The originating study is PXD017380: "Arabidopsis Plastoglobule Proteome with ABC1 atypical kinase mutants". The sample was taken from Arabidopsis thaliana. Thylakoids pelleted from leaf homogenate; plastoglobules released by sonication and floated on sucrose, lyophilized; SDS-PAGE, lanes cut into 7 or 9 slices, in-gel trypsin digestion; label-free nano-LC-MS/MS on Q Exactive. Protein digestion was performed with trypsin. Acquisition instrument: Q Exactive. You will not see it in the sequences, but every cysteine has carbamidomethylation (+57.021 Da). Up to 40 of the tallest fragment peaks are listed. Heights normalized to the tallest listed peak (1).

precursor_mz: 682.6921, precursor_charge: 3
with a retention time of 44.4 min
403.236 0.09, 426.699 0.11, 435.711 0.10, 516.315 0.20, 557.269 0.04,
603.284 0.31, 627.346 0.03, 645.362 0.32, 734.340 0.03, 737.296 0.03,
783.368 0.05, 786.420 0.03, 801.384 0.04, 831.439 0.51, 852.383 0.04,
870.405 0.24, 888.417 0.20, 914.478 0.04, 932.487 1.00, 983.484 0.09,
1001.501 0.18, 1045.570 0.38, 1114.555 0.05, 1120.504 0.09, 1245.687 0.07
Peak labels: 403.24 is y3, 516.32 is y4, 645.36 is y5, 831.44 is y6, 932.49 is y7, 1045.57 is y8, 1245.69 is y10, 603.28 is b6, 801.38 is b8, 888.42 is b9, 1001.50 is b10, 627.35 is y5-H2O, 914.48 is y7-H2O, 783.37 is b8-H2O, 870.41 is b9-H2O, 983.48 is b10-H2O
Suggested sequence: PAVYGDPTSLITWEIVER [very high]
PTMs: none
Formula: C94H144N22O29
Calculated monoisotopic mass: 2045.0470 Da
Backbone bonds with an ion: 9 of 17
Precursor neutral mass: 2045.054 Da